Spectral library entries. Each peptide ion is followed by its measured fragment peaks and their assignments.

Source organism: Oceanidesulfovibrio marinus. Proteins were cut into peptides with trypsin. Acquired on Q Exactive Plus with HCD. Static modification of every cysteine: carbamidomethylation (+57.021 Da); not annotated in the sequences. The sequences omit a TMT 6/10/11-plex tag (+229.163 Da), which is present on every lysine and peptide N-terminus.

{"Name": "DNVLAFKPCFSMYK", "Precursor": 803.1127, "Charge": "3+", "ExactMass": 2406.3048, "productMz": [101.071, 120.081, 136.075, 165.102, 171.113, 172.096, 173.149, 175.119, 176.159, 177.102, 200.091, 200.736, 200.748, 205.097, 220.964, 227.102, 230.170, 248.180, 272.135, 276.133, 289.097, 289.161, 290.185, 313.175, 315.259, 333.154, 335.207, 343.253, 345.196, 359.173, 370.196, 376.275, 387.168, 388.229, 402.177, 442.175, 446.238, 447.311, 459.239, 471.312, 489.359, 493.186, 503.258, 515.261, 517.265, 530.314, 536.253, 539.339, 547.338, 558.307, 560.277, 576.393, 606.270, 609.883, 623.880, 631.314, 671.389, 688.336, 703.848, 714.346, 719.449, 719.946, 742.432, 757.408, 759.912, 770.953, 780.955, 781.763, 789.483, 790.487, 793.963, 794.952, 797.103, 801.420, 805.349, 814.451, 815.453, 833.951, 846.454, 854.478, 868.966, 889.497, 904.482, 925.511, 926.006, 944.428, 961.450, 1032.067, 1071.502, 1072.489, 1089.503, 1090.078, 1125.095, 1125.593, 1161.562, 1236.583, 1246.755, 1262.685, 1293.598, 1446.798], "rel": [5, 20, 6, 4, 7, 15, 4, 23, 4, 7, 18, 6, 4, 7, 12, 4, 47, 12, 4, 12, 4, 12, 3, 45, 5, 7, 3, 10, 10, 4, 93, 33, 11, 23, 8, 5, 10, 7, 5, 6, 6, 3, 6, 5, 16, 4, 7, 7, 5, 10, 27, 4, 6, 6, 44, 16, 9, 100, 4, 8, 4, 5, 8, 7, 8, 30, 5, 4, 5, 8, 13, 9, 7, 28, 7, 6, 9, 4, 4, 4, 8, 5, 4, 6, 8, 4, 45, 3, 4, 11, 25, 4, 9, 16, 26, 10, 4, 8, 22, 8], "assignment": ["", "immonium F", "immonium Y", "", "", "", "", "", "", "", "", "", "", "", "", "", "tag ion", "", "", "", "", "", "", "", "", "", "", "", "b1", "", "", "y1", "", "", "", "", "", "", "b2", "", "", "", "", "", "", "a3", "", "y2", "", "b3", "", "", "", "", "b7^2+", "", "b4", "", "", "", "", "", "b5", "y4", "y8^2+", "", "", "", "", "", "", "", "prec-H2O^3+", "", "", "", "", "", "", "", "y10^2+", "b6", "y5", "y11^2+", "y11^2+ isotope", "", "", "y13^2+", "", "", "", "", "", "", "y7", "", "b7", "", "", ""]}
Confidence in the match: very strong, 99%

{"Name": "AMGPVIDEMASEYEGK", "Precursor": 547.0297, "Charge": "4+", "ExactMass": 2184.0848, "productMz": [102.055, 104.053, 110.071, 119.049, 120.081, 136.075, 141.066, 157.125, 159.076, 159.091, 169.060, 169.133, 175.119, 187.086, 193.097, 199.071, 203.085, 217.082, 217.152, 229.118, 230.170, 233.095, 245.076, 247.107, 248.180, 261.089, 263.138, 265.117, 270.108, 272.106, 272.171, 272.668, 293.112, 293.664, 301.207, 315.258, 329.201, 343.199, 343.253, 358.160, 363.203, 374.175, 375.214, 376.116, 376.275, 384.713, 399.740, 401.148, 432.248, 432.292, 432.744, 433.296, 441.255, 447.154, 454.248, 457.254, 459.276, 475.246, 489.268, 491.302, 497.797, 516.334, 521.775, 525.300, 525.641, 527.282, 527.534, 544.329, 553.313, 558.337, 559.294, 562.341, 562.820, 569.349, 572.360, 586.324, 604.387, 615.356, 627.838, 630.370, 631.361, 657.394, 658.368, 683.391, 685.389, 720.873, 725.402, 742.002, 758.447, 768.419, 798.474, 835.443, 854.439, 862.453, 869.471, 887.489, 913.500, 941.476, 1012.512, 1042.545], "rel": [26, 18, 12, 3, 18, 83, 4, 3, 3, 49, 3, 3, 4, 3, 3, 6, 3, 9, 4, 12, 25, 3, 28, 4, 7, 6, 5, 8, 4, 5, 4, 10, 10, 13, 6, 3, 8, 5, 19, 11, 4, 3, 3, 9, 37, 22, 11, 3, 7, 3, 3, 100, 10, 4, 2, 6, 3, 2, 54, 12, 9, 6, 7, 4, 2, 5, 3, 8, 10, 4, 6, 36, 9, 11, 9, 2, 8, 11, 16, 4, 10, 14, 4, 24, 59, 3, 17, 3, 4, 6, 12, 5, 5, 4, 5, 3, 7, 8, 3, 11], "assignment": ["immonium E", "immonium M", "", "", "", "immonium Y", "internal AS-H2O", "", "internal AS", "", "", "", "", "", "", "internal SE-H2O", "internal MA", "internal SE", "y2^2+", "internal ID", "tag ion", "internal EM-CO", "internal DE", "", "", "internal EM", "", "internal EY-CO", "", "", "", "y3-H2O^2+", "internal EY", "", "b1", "", "", "", "", "internal IDE", "y4^2+", "", "", "internal DEM", "y1", "", "", "", "b2", "", "", "y2", "", "internal DEMA", "", "", "", "", "b3", "", "", "", "", "", "", "", "", "y3-H2O", "", "", "", "y3", "", "", "", "b4", "", "", "", "", "", "a5", "", "", "b5", "", "y4", "", "", "", "b6", "", "y5", "", "", "", "b7", "y6", "y7", "b8"]}
Confidence in the match: very strong, 99%

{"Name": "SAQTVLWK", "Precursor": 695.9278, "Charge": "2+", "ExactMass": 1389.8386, "productMz": [110.072, 120.081, 136.075, 159.091, 166.092, 173.149, 173.976, 173.985, 174.101, 175.119, 175.156, 188.160, 220.272, 220.284, 230.170, 248.180, 301.664, 317.202, 343.254, 349.244, 360.243, 372.233, 376.275, 377.238, 388.239, 413.665, 427.749, 436.263, 476.257, 484.772, 489.359, 516.298, 562.354, 589.349, 617.347, 642.371, 652.423, 655.380, 663.885, 664.387, 673.913, 675.439, 676.348, 686.924, 687.425, 687.915, 688.874, 716.414, 732.443, 740.346, 767.444, 774.507, 829.497, 845.528, 868.497, 875.557, 951.542, 952.499, 1003.613, 1004.614, 1015.567, 1034.546, 1055.668, 1074.649, 1098.602, 1161.683, 1169.639, 1170.640, 1232.719, 1234.714, 1235.748], "rel": [5, 3, 2, 1, 1, 1, 2, 1, 1, 2, 2, 1, 4, 1, 22, 2, 1, 5, 1, 8, 1, 1, 15, 3, 5, 2, 1, 1, 2, 3, 4, 6, 9, 1, 3, 1, 5, 1, 8, 100, 2, 7, 3, 4, 4, 2, 2, 6, 2, 2, 2, 3, 7, 2, 1, 3, 3, 1, 1, 1, 2, 2, 1, 2, 1, 2, 3, 3, 6, 3, 3], "assignment": ["", "", "", "immonium W", "", "", "", "", "", "", "", "", "", "", "tag ion", "", "", "b1", "", "", "a2", "", "y1", "", "b2", "", "", "", "", "", "", "b3", "y2", "a4", "b4", "", "", "", "", "", "", "y3", "", "prec-H2O^2+", "prec-H2O^2+ isotope", "", "", "b5", "", "", "", "y4", "b6", "", "", "y5", "", "", "y6", "y6 isotope", "", "", "", "y7", "", "", "", "", "", "", ""]}
Confidence in the match: very strong, 99%

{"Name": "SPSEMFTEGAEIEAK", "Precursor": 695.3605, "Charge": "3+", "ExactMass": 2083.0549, "productMz": [101.071, 102.055, 104.053, 110.072, 120.081, 155.081, 169.097, 173.092, 187.071, 197.128, 201.087, 203.103, 205.081, 213.087, 215.139, 220.246, 221.128, 225.123, 230.170, 231.097, 231.113, 240.097, 243.134, 248.181, 249.123, 258.108, 278.112, 279.676, 288.118, 289.206, 301.664, 314.172, 317.201, 331.160, 341.145, 343.198, 345.222, 359.155, 362.152, 369.140, 375.271, 376.275, 381.188, 387.149, 435.186, 446.309, 447.312, 454.721, 470.189, 482.242, 487.235, 488.200, 496.240, 501.287, 504.740, 505.246, 517.781, 546.764, 551.758, 558.344, 560.762, 569.767, 575.353, 576.354, 589.273, 597.776, 598.278, 602.335, 612.319, 624.791, 630.329, 633.796, 664.383, 689.309, 689.438, 733.372, 743.358, 760.368, 761.369, 800.473, 818.481, 880.443, 889.516, 890.426, 907.438, 908.438, 946.539, 981.480, 991.474, 1009.484, 1051.629, 1057.577, 1075.574, 1110.537, 1120.522, 1138.526, 1176.629, 1195.549, 1266.585, 1395.629], "rel": [4, 13, 10, 2, 48, 1, 1, 2, 5, 6, 11, 2, 1, 5, 7, 11, 1, 4, 14, 9, 13, 3, 9, 1, 5, 12, 1, 2, 18, 2, 2, 2, 8, 2, 3, 2, 3, 4, 4, 2, 1, 56, 4, 5, 3, 3, 79, 13, 2, 3, 1, 3, 26, 3, 1, 21, 7, 4, 1, 10, 24, 2, 3, 100, 17, 2, 22, 2, 2, 4, 29, 3, 2, 1, 49, 3, 2, 2, 50, 5, 21, 4, 4, 2, 1, 35, 11, 2, 7, 11, 2, 2, 3, 2, 2, 10, 2, 8, 6, 9], "assignment": ["", "immonium E", "immonium M", "", "immonium F", "", "", "internal AE-CO", "internal EG", "", "internal AE", "internal TE-CO", "", "internal TE-H2O", "internal EI-CO", "", "internal FT-CO", "internal EI-H2O", "tag ion", "internal TE", "internal FT-H2O", "internal EGA-H2O", "internal EI", "", "internal FT", "internal EGA", "", "y3-H2O^2+", "internal TEG", "a1", "", "internal AEI", "b1", "", "", "", "y4^2+", "internal TEGA", "", "", "", "y1", "", "internal EGAE", "internal FTEG", "", "y2", "", "", "", "", "", "", "b3", "", "", "", "", "", "y3-H2O", "", "", "", "y3", "", "", "", "a4", "b4-H2O", "", "b4", "", "", "", "y4", "a5", "b5-H2O", "", "b5", "y5-H2O", "y5", "a6", "y6", "b6-H2O", "", "b6", "y7", "", "b7-H2O", "b7", "", "y8-H2O", "y8", "a8", "b8-H2O", "b8", "y9", "b9", "b10", "b11"]}
Confidence in the match: very strong, 99%

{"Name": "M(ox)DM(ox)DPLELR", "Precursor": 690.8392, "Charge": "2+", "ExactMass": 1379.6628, "productMz": [158.092, 175.119, 176.159, 230.170, 248.180, 271.176, 288.202, 317.201, 340.186, 343.253, 345.196, 373.240, 374.223, 376.275, 377.203, 382.207, 394.177, 400.239, 402.291, 426.176, 428.233, 430.286, 464.237, 471.312, 487.306, 489.360, 492.232, 505.317, 513.323, 531.333, 548.360, 572.286, 582.343, 591.842, 600.356, 610.353, 613.329, 619.344, 623.334, 625.295, 625.365, 626.296, 626.840, 626.886, 627.381, 636.284, 645.356, 647.335, 649.834, 651.326, 658.337, 658.839, 663.369, 673.354, 677.391, 683.326, 754.294, 825.446, 889.442, 900.434, 940.476, 965.478, 1004.474, 1029.473, 1035.557, 1093.472, 1094.559, 1095.544, 1158.544, 1159.545, 1222.638], "rel": [3, 12, 1, 12, 2, 3, 26, 2, 2, 1, 4, 2, 5, 5, 2, 1, 1, 2, 1, 2, 6, 4, 2, 1, 1, 1, 3, 3, 1, 8, 1, 2, 1, 2, 3, 2, 1, 1, 1, 1, 3, 25, 93, 1, 50, 2, 1, 2, 3, 3, 6, 100, 16, 4, 1, 2, 9, 2, 2, 1, 1, 3, 1, 4, 2, 1, 1, 1, 2, 2, 1], "assignment": ["y1-NH3", "y1", "", "tag ion", "", "y2-NH3", "y2", "", "internal PLE", "", "", "", "", "", "b1", "", "", "", "", "", "b2-CH4SO", "", "a2", "", "", "", "b2", "", "", "", "", "", "", "", "", "y5-NH3", "", "", "", "", "", "", "", "", "y5", "", "", "", "", "", "", "prec-CH4SO^2+", "", "", "", "", "b4", "y7-CH4SO", "y7", "b6-CH4SO", "y8-CH4SO", "", "y8", "b7-CH4SO", "", "b7", "", "", "", "", ""]}
Confidence in the match: very strong, 99%